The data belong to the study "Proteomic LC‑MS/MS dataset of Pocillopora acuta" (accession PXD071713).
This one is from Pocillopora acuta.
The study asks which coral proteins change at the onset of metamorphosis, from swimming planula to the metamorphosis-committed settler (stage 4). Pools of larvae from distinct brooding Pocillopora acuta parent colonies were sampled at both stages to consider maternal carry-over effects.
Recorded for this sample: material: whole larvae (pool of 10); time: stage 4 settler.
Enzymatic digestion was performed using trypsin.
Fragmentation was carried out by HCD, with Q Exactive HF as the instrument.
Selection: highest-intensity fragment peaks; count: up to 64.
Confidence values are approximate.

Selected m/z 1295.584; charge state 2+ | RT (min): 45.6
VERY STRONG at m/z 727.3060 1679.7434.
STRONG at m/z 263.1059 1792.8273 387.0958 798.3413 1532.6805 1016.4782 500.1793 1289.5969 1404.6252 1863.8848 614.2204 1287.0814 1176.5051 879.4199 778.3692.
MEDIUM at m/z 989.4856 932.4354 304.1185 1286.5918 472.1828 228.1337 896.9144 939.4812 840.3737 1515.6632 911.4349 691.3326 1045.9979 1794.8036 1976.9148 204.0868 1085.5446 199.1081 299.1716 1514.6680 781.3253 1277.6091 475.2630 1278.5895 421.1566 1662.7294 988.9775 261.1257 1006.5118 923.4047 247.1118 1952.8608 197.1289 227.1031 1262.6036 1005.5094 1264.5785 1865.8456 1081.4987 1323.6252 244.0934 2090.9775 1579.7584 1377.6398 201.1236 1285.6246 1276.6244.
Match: C(cam)N(-nh3)EINLALFQDLC(cam)HTSSEQTAR, 75%
Measured neutral mass: 2589.153 Da
Fragment ions:
- b6, 727.31
- y14, 1679.74
- y15, 1792.83
- b3, 387.10
- b7, 798.34
- y13, 1532.68
- y9, 1016.48
- b4, 500.18
- y11, 1289.60
- y12, 1404.63
- y16, 1863.88
- b5, 614.22
- parent-NH3²⁺, 1287.08
- y10, 1176.51
- y8, 879.42
- y7, 778.37
- y17²⁺ isotope, 989.49
- y16²⁺, 932.44
- parent-H2O²⁺, 1286.59
- a4, 472.18
- IN internal, 228.13
- y15²⁺, 896.91
- y14²⁺, 840.37
- y13-NH3, 1515.66
- b8, 911.43
- y6, 691.33
- y18²⁺, 1046.00
- b15-H2O, 1794.80
- y17, 1976.91
- NLA internal, 299.17
- y13-H2O, 1514.67
- b7-NH3, 781.33
- y4, 475.26
- y14-NH3, 1662.73
- y17²⁺, 988.98
- QD internal, 244.09
- y18, 2090.98